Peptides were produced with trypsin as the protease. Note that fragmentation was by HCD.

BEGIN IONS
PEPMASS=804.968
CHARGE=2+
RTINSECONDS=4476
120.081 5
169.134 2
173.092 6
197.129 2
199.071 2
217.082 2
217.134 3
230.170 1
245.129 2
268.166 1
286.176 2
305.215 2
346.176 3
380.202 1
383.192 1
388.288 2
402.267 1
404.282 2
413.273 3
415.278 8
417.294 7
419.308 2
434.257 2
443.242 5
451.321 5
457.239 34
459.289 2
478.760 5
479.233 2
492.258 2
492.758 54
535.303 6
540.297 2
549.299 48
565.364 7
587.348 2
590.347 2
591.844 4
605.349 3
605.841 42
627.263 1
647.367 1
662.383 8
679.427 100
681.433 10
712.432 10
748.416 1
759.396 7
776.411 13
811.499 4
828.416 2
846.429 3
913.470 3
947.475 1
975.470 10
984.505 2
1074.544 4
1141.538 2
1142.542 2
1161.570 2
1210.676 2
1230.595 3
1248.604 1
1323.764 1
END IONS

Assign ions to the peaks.
173.092 y(2); 268.166 y(3)-H2O; 286.176 y(3); 305.215 intact tag; 404.282 b(1); 457.239 b(6)^2; 492.758 b(7)^2; 540.297 b(8)-H2O^2; 549.299 b(8)^2; 590.347 b(3); 605.841 b(9)^2; 647.367 b(4); 662.383 b(10)^2; 748.416 a(5); 776.411 b(5); 913.470 b(6); 984.505 b(7); 1210.676 b(9); 1323.764 b(10)

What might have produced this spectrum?
[TMTpro]-VGEGEHAILLLPG
Estimated confidence: very high
Lower-ranked matches: n/a

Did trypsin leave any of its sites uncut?
None were missed.

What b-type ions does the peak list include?
b1, b3, b4, b5, b6, b7, b8, b9 and b10.

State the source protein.
Serine hydrolase BPHL (Bphl, Q8R164), residues 56 to 68.

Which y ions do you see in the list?
y2 and y3.